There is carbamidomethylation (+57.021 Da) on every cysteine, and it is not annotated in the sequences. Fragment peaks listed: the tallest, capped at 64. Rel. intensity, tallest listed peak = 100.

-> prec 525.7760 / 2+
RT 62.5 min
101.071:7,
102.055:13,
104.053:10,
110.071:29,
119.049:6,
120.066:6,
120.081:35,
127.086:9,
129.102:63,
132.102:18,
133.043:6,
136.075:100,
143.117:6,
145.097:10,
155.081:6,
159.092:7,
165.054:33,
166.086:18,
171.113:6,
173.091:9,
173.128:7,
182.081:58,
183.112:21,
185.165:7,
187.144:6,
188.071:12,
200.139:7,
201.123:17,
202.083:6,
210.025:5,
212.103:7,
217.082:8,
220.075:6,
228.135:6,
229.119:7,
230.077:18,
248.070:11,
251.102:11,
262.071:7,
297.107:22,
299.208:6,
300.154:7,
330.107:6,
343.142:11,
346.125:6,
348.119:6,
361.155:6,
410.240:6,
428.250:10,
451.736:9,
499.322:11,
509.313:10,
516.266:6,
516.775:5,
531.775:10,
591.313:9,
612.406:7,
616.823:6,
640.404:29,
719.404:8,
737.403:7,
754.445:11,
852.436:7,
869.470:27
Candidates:
1) KGLEVINDY	99%
Mods: none | Formula: C47H75N11O16 | Explained intensity: 37% | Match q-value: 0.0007 | Neutral mass: 1049.537 Da | Residues the ladder does not order: K1-L3, V5-I6
Assigned peaks:
182.081 → y1 +Y
297.107 → y2 +D
299.208 → b3 +KGL
428.250 → b4 +E
640.404 → b6 +VI
754.445 → b7 +N
869.470 → b8 +D
410.240 → b4-18
509.313 → b5-18
852.436 → b8-17
612.406 → a6
516.775 → prec-18(2+)
300.154 → int GLE
102.055 → Imm-E
136.075 → Imm-Y

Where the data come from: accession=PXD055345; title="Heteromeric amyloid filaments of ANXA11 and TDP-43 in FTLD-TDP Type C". The sample was sourced from Homo sapiens. Recorded for this sample: material: prefrontal cortex, sarkosyl-insoluble filament extract; clinical group: FTLD-TDP type C; extract: sarkosyl-insoluble, chymotrypsin digest; fraction: 1. Cleaved with chymotrypsin. How were the spectra acquired? On Q Exactive Plus, using HCD.